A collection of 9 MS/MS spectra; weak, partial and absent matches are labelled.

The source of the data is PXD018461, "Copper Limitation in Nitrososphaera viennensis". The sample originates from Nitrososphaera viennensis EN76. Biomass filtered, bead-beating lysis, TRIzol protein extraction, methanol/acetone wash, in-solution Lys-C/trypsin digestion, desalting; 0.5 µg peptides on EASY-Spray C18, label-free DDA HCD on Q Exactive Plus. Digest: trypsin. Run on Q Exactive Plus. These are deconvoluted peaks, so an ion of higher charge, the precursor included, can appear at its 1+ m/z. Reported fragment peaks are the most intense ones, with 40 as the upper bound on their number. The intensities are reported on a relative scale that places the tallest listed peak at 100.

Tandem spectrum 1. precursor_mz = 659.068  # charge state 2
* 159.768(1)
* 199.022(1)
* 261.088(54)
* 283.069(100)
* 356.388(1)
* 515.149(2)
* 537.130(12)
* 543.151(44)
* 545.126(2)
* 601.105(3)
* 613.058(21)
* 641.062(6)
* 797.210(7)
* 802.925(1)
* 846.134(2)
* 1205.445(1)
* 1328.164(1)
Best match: unknown
Precursor neutral mass: 1316.121 Da

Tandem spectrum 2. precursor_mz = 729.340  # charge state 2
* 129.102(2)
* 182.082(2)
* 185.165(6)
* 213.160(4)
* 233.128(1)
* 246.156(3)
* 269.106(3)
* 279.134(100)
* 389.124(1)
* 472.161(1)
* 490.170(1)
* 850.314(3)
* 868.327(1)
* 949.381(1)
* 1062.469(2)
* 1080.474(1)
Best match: no reliable match
Precursor neutral mass: 1456.665 Da

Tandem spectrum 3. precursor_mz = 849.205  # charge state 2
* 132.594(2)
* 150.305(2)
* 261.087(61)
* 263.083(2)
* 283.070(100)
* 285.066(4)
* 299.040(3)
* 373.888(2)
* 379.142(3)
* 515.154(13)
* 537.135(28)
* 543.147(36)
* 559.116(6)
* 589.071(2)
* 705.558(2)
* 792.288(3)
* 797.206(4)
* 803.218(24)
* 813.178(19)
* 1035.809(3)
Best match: not identified
Precursor neutral mass: 1696.395 Da

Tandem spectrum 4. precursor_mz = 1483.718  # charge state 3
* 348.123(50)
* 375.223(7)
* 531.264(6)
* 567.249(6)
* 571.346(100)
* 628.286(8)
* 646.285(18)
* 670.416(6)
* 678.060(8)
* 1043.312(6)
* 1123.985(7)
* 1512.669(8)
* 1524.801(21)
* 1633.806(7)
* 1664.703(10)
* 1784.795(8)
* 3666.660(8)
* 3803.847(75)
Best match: SMEINAPVNEVFTYFARPEHMADQFPENMGLNVVPVEVK
Confidence in the match: toss-up, 60%
Precursor neutral mass: 4448.132 Da
Assignments:
| m/z | ion |
|---|---|
| 348.123 | b3 |
| 375.223 | y3 |
| 571.346 | y5 |
| 646.285 | b6 |
| 670.416 | y6 |
| 1524.801 | y14 |
| 3803.847 | y33 |

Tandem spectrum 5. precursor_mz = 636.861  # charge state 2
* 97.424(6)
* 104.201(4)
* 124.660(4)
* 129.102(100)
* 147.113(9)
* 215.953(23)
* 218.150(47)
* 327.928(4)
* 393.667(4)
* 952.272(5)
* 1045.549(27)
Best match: VKDNLKEVEAK
Confidence in the match: very likely, 90%
PTMs: none; Share of listed intensity explained: 78%; Source protein: Prefoldin subunit beta (pfdB, A0A060HM00); Precursor neutral mass: 1271.707 Da; Residues whose order the peaks leave open: V1-K2, D3-E9
Assignments:
| m/z | ion |
|---|---|
| 129.102 | y1-18 |
| 147.113 | y1 |
| 218.150 | y2 |
| 1045.549 | y9 |

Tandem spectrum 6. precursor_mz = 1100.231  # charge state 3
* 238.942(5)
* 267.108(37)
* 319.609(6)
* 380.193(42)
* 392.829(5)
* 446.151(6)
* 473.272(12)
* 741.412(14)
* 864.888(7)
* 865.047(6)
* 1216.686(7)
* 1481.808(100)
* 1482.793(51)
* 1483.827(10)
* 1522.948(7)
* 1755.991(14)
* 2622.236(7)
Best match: SISNEDLLETDC[+57.0215]TILIPAALENQINAKNAK
Confidence in the match: toss-up, 60%
Precursor neutral mass: 3297.671 Da
Assignments:
| m/z | ion |
|---|---|
| 446.151 | SNED internal |
| 741.412 | y14(2+) |
| 1481.808 | y14 |

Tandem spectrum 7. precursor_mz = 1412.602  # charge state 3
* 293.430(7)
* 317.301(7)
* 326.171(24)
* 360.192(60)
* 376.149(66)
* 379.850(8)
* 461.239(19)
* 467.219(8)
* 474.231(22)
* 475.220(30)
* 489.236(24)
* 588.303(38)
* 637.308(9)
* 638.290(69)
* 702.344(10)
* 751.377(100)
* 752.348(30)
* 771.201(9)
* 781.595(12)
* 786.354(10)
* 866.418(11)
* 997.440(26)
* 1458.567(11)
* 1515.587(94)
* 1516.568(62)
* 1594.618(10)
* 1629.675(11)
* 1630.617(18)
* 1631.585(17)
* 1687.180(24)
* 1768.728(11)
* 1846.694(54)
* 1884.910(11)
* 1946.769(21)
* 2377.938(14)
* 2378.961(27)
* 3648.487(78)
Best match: IDPYVNYDAGTMNPVAHGEVFVTDDGGEC[+57.0215]DMDIGNYER
Confidence in the match: very likely, 90%
PTMs: carbamidomethylation on C29; Share of listed intensity explained: 72%; Source protein: CTP synthase (pyrG, A0A060HNG8); Precursor neutral mass: 4234.784 Da; Residues whose order the peaks leave open: I1-P3, Y7-H17, G18-V22, T23-D24, G27-D30, M31-D32, G34-N35, Y36-R38
Assignments:
| m/z | ion |
|---|---|
| 326.171 | b3 |
| 360.192 | PYV internal |
| 376.149 | DPY internal |
| 461.239 | a4 |
| 467.219 | y3 |
| 474.231 | PYVN internal |
| 475.220 | DPYV internal |
| 489.236 | b4 |
| 588.303 | b5 |
| 638.290 | y5 |
| 702.344 | b6 |
| 751.377 | y6 |
| 997.440 | y8 |
| 1458.567 | y12 |
| 1515.587 | y13 |
| 1630.617 | y14 |
| 1846.694 | y16 |
| 2377.938 | y21 |
| 3648.487 | y33 |

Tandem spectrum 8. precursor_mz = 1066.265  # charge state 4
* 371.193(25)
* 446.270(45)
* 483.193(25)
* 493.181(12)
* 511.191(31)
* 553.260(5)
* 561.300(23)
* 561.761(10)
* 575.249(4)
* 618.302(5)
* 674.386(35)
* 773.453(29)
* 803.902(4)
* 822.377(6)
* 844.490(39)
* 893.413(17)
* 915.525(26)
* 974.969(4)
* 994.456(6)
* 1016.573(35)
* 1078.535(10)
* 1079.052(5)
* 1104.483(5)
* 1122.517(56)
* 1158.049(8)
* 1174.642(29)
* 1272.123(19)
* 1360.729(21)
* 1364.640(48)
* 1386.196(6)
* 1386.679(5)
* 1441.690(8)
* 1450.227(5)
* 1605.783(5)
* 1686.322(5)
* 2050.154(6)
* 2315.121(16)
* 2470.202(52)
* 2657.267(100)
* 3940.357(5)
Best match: GNDSHPTLATQLEQIDAGVC[+57.0215]GLKDHEDWGTTAAVLDASLR
Confidence in the match: very likely, 90%
PTMs: carbamidomethylation on C20; Share of listed intensity explained: 81%; Source protein: Urease subunit alpha (ureC1, A0A060HK93); Precursor neutral mass: 4261.031 Da; Residues whose order the peaks leave open: G1-H5, P6-L8, Q14-I15, D16-V19, C20-D27, G29-T30, A37-R40
Assignments:
| m/z | ion |
|---|---|
| 371.193 | QLE internal |
| 446.270 | y4 |
| 483.193 | a5 |
| 493.181 | b5-18 |
| 511.191 | b5 |
| 561.300 | y5 |
| 561.761 | b11(2+) |
| 618.302 | b12(2+) |
| 674.386 | y6 |
| 773.453 | y7 |
| 822.377 | b8 |
| 844.490 | y8 |
| 893.413 | b9 |
| 915.525 | y9 |
| 994.456 | b10 |
| 1016.573 | y10 |
| 1122.517 | b11 |
| 1158.049 | y21(2+) |
| 1174.642 | y12 |
| 1360.729 | y13 |
| 1364.640 | b13 |
| 1605.783 | b15 |
| 2315.121 | y21 |
| 2657.267 | y25 |

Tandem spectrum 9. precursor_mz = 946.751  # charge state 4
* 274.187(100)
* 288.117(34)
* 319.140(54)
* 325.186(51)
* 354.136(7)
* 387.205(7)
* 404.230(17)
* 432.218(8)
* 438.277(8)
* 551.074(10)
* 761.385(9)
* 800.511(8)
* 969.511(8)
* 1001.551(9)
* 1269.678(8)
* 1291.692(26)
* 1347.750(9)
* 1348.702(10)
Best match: no confident match
Precursor neutral mass: 3782.975 Da